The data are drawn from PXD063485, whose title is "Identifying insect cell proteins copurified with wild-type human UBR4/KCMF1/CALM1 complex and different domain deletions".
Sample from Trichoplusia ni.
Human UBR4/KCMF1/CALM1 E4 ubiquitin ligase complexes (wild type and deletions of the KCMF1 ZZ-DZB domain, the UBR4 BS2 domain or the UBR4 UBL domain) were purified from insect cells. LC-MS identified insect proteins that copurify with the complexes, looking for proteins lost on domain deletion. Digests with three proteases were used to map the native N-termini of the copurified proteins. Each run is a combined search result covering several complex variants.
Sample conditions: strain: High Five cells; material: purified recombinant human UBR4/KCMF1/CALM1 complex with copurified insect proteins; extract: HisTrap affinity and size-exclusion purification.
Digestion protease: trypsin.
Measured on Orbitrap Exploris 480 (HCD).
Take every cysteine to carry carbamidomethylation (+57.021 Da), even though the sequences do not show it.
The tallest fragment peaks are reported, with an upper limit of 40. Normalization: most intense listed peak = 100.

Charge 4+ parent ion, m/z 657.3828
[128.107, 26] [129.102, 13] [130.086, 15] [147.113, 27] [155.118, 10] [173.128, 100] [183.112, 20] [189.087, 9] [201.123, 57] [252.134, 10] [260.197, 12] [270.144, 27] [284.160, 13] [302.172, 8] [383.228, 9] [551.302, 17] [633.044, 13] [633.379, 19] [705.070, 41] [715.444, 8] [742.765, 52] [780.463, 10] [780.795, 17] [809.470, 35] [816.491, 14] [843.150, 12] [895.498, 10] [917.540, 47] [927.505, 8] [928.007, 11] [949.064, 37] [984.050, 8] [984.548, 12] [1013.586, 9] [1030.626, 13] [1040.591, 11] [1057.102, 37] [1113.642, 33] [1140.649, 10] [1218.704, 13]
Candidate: VTSILSEPQRALLSTITTGREIIK
How sure: very high, 99%
Molecular formula: C115H204N32O37 | Calculated mass: 2625.5065 Da | Precursor error: -1.7 ppm | Bonds covered: 14 of 23 | Organism: Trichoplusia ni | Observed mass: 2625.502 Da | Order taken from the database: P8-L13, S14-T15, G19-I22
Peak labels: 147.113 = y1, 260.197 = y2, 715.444 = y6, 816.491 = y7, 917.540 = y8, 1030.626 = y9, 1218.704 = y11, 949.064 = y17++, 633.044 = y17+++, 1013.586 = y18++, 1057.102 = y19++, 705.070 = y19+++, 1113.642 = y20++, 742.765 = y20+++, 780.463 = y21+++, 809.470 = y22+++, 843.150 = y23+++, 201.123 = b2, 129.102 = y1-H2O, 130.086 = y1-NH3, 183.112 = b2-H2O, 270.144 = b3-H2O, 383.228 = b4-H2O, 173.128 = a2, 189.087 = int. TS, 284.160 = int. TSI-H2O, 302.172 = int. TSI, 633.379 = y17+++ M+1, 780.795 = y21+++ M+1